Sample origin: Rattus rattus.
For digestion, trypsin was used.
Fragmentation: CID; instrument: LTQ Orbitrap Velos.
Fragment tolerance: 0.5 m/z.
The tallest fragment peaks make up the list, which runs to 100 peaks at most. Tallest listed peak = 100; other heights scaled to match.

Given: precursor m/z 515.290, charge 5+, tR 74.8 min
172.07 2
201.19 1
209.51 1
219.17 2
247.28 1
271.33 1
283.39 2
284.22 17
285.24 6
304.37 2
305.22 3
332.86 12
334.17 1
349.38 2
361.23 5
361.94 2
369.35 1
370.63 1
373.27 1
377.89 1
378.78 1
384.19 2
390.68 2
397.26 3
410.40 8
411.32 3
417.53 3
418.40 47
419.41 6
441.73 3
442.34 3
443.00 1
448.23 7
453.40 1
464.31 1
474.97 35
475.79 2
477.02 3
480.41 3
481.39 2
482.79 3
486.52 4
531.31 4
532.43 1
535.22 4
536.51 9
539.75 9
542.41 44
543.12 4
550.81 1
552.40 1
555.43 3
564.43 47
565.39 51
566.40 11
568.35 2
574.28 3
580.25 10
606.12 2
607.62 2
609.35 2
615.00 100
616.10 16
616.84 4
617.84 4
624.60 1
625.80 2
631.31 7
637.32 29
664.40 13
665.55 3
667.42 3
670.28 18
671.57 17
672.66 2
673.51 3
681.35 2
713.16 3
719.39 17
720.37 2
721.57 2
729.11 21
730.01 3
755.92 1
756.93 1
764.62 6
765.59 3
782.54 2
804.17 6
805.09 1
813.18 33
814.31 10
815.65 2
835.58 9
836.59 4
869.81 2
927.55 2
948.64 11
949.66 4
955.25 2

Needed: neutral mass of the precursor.
(m/z − 1.00728) × 5 = 2571.414 Da.

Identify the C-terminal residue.
R = arginine.

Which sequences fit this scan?
(+304.21)-LFVGNLPADITEDEFK(+304.21)R
Estimated probability: 0.99

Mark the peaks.
564.43 [y6^2+] | 615.00 [y7^2+] | 671.57 [y8^2+] | 729.11 [y9^2+] | 764.62 [y10^2+] | 813.18 [y11^2+] | 542.41 [y11^3+] | 580.25 [y12^3+] | 955.25 [y14^2+] | 637.32 [y14^3+] | 670.28 [y15^3+] | 719.39 [y16^3+] | 418.40 [b1] | 565.39 [b2] | 332.86 [b3^2+] | 721.57 [b4] | 835.58 [b5] | 948.64 [b6] | 474.97 [b6^2+] | 419.41 [b1 M+1] | 566.40 [b2 M+1] | 949.66 [b6 M+1]

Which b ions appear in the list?
b1, b2, b3, b4, b5 and b6.

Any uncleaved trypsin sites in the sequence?
Cleavage was missed after K16, for a total of 1.

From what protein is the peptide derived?
Splicing factor proline and glutamine rich (Sfpq, A0ABZ3NND6, Rattus norvegicus), residues 312 to 328.